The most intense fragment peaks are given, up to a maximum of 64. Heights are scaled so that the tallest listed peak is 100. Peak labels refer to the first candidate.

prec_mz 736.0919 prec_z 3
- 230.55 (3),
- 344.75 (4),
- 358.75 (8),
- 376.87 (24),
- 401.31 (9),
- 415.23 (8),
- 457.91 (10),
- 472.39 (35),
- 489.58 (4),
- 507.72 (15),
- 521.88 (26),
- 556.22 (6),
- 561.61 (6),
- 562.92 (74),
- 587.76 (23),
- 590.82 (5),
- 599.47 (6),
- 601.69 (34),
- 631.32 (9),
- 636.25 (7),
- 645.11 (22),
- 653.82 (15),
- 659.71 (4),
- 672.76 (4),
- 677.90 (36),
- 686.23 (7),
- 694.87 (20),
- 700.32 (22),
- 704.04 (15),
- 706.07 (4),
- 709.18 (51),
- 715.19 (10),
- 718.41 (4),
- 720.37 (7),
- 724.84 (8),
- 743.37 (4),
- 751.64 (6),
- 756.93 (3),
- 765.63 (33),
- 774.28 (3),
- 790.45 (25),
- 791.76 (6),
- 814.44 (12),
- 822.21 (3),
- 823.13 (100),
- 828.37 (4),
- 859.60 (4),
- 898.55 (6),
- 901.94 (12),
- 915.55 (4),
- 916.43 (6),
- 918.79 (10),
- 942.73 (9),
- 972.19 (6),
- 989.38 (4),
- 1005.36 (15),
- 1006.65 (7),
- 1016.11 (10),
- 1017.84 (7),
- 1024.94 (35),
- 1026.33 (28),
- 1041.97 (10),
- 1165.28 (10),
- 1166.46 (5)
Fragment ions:
- b6 2+, 601.69
- b7 2+, 645.11
- b8-H2O 2+ or b8-NH3 2+, 700.32
- b8 2+, 709.18
- b9 2+, 765.63
- y4, 790.45
- b10-NH3 2+ or b10-H2O 2+, 814.44
- b10 2+, 823.13
- b3, 828.37
- b4, 942.73
- y6, 1005.36
Ranking:
1. (tmt)-K(tmt)QINVC(cam)SQLDWK(tmt) (very high)
Bond coverage: 7 of 11 | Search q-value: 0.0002 | Protein match: Nuclear pore complex protein Nup98-Nup96 (NUP98, P52948) | Residues: 1414-1425 | Protein's organism: Homo sapiens | Stretches of unproven order: K1-I3, V5-C6, W11-K12

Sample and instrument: The biological source of the sample is Homo sapiens. The sample: run type: fraction series; material: hiPSC-derived pancreatic endocrine cells and adult pancreatic islets (mixed in TMT pool); extract: basic pH reversed-phase peptide fraction. Peptides were produced with trypsin as the protease. Instrument: Orbitrap Fusion (fragmentation by CID). The fragment scans are low resolution (about ±0.5 m/z).